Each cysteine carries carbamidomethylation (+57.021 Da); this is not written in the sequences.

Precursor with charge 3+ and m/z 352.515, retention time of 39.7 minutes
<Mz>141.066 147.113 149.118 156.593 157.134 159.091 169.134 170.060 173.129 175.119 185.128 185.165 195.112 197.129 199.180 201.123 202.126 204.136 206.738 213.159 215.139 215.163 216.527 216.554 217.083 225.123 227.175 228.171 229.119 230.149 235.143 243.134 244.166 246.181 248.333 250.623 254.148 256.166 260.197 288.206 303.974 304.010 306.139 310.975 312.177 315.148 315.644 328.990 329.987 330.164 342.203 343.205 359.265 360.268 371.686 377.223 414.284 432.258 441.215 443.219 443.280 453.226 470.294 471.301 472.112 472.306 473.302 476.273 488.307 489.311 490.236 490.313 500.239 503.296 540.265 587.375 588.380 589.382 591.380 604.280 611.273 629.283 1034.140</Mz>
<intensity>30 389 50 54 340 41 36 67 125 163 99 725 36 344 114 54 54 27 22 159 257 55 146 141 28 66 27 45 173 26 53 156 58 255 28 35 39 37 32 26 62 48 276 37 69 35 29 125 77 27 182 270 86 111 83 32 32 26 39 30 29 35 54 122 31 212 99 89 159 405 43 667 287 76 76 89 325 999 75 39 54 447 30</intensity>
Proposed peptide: ELAIEGMHR
Probability: 0.99
Formula: C44H74N14O14S | Monoisotopic mass: 1054.5230 Da | Explained intensity: 19% | Precursor neutral mass: 1054.523 Da
Fragment annotation:
629.283: y5
500.239: y4
306.139: y5-H2O^2
215.139: a2
175.119: y1
243.134: b2
371.686: y6^2
312.177: y2
225.123: b2-H2O
611.273: y5-H2O
156.593: y2^2
441.215: b8^2
250.623: y4^2
315.148: y5^2
443.219: y3

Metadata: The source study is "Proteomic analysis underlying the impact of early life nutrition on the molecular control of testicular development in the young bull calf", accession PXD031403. Sample source (organism): Bos taurus. Experimental condition: material: testes parenchyma. The proteins underwent trypsin digestion. Measured on Q Exactive (HCD).